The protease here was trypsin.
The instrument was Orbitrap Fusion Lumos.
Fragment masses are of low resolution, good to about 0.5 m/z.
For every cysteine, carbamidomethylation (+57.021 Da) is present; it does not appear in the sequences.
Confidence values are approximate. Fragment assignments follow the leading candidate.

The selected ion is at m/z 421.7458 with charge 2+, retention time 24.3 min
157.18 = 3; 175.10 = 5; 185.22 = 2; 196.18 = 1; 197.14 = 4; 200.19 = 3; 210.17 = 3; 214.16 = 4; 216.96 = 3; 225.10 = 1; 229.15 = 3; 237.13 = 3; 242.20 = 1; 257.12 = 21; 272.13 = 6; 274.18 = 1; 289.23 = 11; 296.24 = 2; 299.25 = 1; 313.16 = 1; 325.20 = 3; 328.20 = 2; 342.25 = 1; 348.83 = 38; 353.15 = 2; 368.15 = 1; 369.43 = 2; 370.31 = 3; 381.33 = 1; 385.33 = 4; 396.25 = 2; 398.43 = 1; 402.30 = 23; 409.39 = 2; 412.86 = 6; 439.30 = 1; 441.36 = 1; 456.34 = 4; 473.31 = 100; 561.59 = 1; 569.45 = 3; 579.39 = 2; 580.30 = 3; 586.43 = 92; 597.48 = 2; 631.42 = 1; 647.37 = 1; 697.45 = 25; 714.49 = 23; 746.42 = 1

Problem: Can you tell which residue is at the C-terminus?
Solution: R, arginine.

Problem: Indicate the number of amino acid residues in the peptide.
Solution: The peptide is 8 residues long.

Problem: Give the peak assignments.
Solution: y1 (175.10), y2 (289.23), y3 (402.30), y4 (473.31), y4(2+) (237.13), y5 (586.43), y6 (714.49), b3 (257.12), b4 (370.31), y1-H2O (157.18), y2-NH3 (272.13), y3-NH3 (385.33), y4-NH3 (456.34), y5-NH3 (569.45), y6-NH3 (697.45), a3 (229.15), precursor-H2O(2+) (412.86)

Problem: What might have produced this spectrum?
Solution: GAQIAINR [0.99]

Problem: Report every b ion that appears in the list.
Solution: b3 and b4.